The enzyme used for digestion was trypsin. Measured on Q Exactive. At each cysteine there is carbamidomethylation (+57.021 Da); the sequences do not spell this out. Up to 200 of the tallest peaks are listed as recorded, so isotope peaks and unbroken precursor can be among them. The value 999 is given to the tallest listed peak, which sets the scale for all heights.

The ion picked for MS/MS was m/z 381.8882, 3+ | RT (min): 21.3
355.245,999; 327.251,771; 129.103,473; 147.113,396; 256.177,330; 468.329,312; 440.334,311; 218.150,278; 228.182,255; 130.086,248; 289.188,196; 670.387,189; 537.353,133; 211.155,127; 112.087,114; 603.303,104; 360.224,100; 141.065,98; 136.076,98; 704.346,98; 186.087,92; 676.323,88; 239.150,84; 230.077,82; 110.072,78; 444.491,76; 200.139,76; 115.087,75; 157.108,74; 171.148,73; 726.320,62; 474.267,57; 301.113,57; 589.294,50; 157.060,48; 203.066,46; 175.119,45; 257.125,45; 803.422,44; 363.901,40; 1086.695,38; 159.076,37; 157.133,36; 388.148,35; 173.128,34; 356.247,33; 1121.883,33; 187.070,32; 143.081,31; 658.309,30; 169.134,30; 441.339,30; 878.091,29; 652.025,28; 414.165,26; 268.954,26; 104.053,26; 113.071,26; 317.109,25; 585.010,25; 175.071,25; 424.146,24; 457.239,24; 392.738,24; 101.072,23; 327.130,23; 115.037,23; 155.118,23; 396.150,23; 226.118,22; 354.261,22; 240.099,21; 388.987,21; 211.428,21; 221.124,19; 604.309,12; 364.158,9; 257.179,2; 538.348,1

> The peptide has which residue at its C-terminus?
Lysine, written K.

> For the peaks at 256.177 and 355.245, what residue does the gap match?
Measured gap 99.068 versus residue mass 99.068: a match to valine (V).

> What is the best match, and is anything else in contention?
RVVLSDNAAAK - 99%

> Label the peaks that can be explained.
147.113 (y1), 218.150 (y2), 289.188 (y3), 360.224 (y4), 474.267 (y5), 589.294 (y6), 676.323 (y7), 256.177 (b2), 355.245 (b3), 468.329 (b4), 670.387 (b6), 129.103 (y1-H2O), 130.086 (y1-NH3), 200.139 (y2-H2O), 457.239 (y5-NH3), 658.309 (y7-H2O), 239.150 (b2-NH3), 537.353 (b5-H2O), 228.182 (a2), 327.251 (a3), 440.334 (a4), 115.087 (internal-AA-CO), 143.081 (internal-AA), 175.071 (internal-SD-CO), 186.087 (internal-NA), 203.066 (internal-SD), 230.077 (internal-DN), 257.125 (internal-NAA), 301.113 (internal-DNA), 317.109 (internal-SDN), 388.148 (internal-SDNA), 112.087 (imm(R-NH3)), 257.179 (b2 isotope), 356.247 (b3 isotope), 441.339 (a4 isotope)